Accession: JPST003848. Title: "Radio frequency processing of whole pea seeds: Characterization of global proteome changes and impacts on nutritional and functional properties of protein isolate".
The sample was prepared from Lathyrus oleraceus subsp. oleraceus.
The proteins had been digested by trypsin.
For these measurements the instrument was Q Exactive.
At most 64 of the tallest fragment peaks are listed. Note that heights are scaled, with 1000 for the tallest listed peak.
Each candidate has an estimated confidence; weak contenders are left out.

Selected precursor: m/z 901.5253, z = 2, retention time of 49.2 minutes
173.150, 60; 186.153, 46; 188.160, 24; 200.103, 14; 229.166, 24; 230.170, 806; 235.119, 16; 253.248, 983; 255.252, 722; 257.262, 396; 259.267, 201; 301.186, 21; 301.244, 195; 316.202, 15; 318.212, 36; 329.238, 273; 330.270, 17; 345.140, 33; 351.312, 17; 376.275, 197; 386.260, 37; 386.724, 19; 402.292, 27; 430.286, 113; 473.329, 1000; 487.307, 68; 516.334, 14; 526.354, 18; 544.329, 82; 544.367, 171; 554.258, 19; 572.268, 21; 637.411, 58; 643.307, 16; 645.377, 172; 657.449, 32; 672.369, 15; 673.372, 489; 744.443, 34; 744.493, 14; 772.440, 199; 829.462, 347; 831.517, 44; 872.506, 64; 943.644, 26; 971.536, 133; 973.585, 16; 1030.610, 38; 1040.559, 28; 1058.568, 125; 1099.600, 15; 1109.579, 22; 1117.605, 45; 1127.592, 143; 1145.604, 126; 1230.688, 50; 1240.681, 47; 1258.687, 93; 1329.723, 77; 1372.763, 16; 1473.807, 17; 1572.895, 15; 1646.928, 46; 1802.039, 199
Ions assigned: 473.329 y2 | 230.170 intact tag | 673.372 b5 | 829.462 b7 | 329.238 b1 | 1802.039 precursor | 772.440 b6 | 376.275 y1 | 301.244 a1 | 645.377 a5 | 544.367 y3 | 1127.592 b11-H2O | 971.536 b9 | 1145.604 b11 | 1058.568 b10 | 430.286 b2 | 1258.687 b12 | 544.329 b4 | 1329.723 b13 | 487.307 b3 | 1230.688 a12 | 1240.681 b12-H2O | 1117.605 a11 | 831.517 y6 | 1030.610 y9 | 744.443 a6 | 345.140 internal TGGE | 657.449 y4 | 1040.559 b10-H2O | 402.292 a2 | 526.354 y3-H2O | 1473.807 y14 | 973.585 y8 | 1372.763 y13 | 200.103 internal GAA | 516.334 a4
Putative peptide: [TMT6plex]-VTGGEVGAASSLAPK[TMT6plex]
ID confidence: high
Modified residues: a TMT 6/10/11-plex tag on the N-terminus and a TMT 6/10/11-plex tag on K15
Theoretical neutral mass: 1801.0351 Da
Mass error: +0.5 ppm
Order taken from the database: none